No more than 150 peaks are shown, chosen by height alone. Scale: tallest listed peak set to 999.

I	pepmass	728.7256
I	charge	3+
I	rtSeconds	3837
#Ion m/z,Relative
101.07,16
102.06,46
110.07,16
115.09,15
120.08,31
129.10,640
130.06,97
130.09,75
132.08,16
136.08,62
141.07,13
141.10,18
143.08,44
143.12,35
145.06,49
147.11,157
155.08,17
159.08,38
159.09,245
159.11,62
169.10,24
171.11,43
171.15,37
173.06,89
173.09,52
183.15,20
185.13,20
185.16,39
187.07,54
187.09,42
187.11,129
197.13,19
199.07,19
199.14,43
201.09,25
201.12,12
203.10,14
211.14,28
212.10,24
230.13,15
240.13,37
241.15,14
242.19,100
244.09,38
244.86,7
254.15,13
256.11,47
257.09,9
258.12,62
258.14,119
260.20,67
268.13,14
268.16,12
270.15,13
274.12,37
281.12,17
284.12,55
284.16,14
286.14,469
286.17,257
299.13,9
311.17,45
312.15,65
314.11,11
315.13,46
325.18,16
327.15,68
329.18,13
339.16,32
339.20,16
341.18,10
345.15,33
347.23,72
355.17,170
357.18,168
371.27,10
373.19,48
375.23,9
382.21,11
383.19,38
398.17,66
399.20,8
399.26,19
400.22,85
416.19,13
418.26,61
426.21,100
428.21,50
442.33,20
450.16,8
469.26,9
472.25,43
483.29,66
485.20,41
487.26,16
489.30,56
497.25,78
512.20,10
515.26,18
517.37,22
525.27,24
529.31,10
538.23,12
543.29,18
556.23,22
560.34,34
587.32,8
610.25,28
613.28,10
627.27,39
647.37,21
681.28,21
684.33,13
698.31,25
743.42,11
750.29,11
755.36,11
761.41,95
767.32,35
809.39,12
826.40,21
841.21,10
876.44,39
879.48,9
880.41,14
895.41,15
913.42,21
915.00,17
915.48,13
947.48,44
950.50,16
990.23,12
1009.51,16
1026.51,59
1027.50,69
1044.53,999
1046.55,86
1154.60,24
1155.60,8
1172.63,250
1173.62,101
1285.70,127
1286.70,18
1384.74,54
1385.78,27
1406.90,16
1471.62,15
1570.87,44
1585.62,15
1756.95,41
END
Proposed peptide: DGLAAWSVVIKPADNSAAASIK (99%)
Theoretical neutral mass: 2183.1586 Da; Error: -1.7 ppm; Intensity explained: 74%; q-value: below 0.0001; Protein: OmpA-like domain-containing protein (HMPREF9195_00885, A0AA87NSX2); Observed mass: 2183.155 Da; Stretches of unproven order: D1-G2, S7-V9
Marked peaks: 147.11 [y1], 260.20 [y2], 347.23 [y3], 418.26 [y4], 489.30 [y5], 560.34 [y6], 647.37 [y7], 761.41 [y8], 876.44 [y9], 947.48 [y10], 1044.53 [y11], 1172.63 [y12], 1285.70 [y13], 1570.87 [y16], 1756.95 [y17], 173.06 [b2], 286.14 [b3], 357.18 [b4], 428.21 [b5], 129.10 [y1-H2O], 130.09 [y1-NH3], 242.19 [y2-H2O], 201.12 [y4-NH3++], 1026.51 [y11-H2O], 1027.50 [y11-NH3], 1154.60 [y12-H2O], 268.13 [b3-H2O], 339.16 [b4-H2O], 145.06 [a2], 258.14 [a3], 400.22 [a5], 115.09 [internal AA-CO], 141.07 [internal SA-H2O], 141.10 [internal PA-CO], 143.08 [internal AA], 143.12 [internal GL-CO], 159.08 [internal SA], 159.11 [internal SV-CO], 169.10 [internal PA], 171.11 [internal GL], 171.15 [internal VV-CO], 185.13 [internal LA], 187.07 [internal AD], 187.11 [internal SV], 199.14 [internal VV], 230.13 [internal AW-CO], 256.11 [internal WS-H2O], 258.12 [internal AW], 268.16 [internal SVV-H2O], 274.12 [internal WS], 284.12 [internal PAD], 286.17 [internal SVV], 327.15 [internal AWS-H2O], 345.15 [internal AWS], 355.17 [internal WSV-H2O], 373.19 [internal WSV], 399.26 [internal SVVI], 416.19 [internal AAWS], 472.25 [internal WSVV], 485.20 [internal PADNS], 556.23 [internal PADNSA], 159.09 [imm W], 1155.60 [y12-H2O iso1], 1173.62 [y12 iso1], 1286.70 [y13 iso1]

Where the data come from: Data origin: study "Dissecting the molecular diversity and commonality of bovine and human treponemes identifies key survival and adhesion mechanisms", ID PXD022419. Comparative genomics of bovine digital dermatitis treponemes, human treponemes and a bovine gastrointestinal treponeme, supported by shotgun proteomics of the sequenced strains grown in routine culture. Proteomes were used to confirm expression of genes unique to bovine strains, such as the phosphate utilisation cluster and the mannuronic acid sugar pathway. Recorded for this sample: material: cell pellet. Proteins were subjected to digestion with trypsin. What were the spectra measured on? Q Exactive.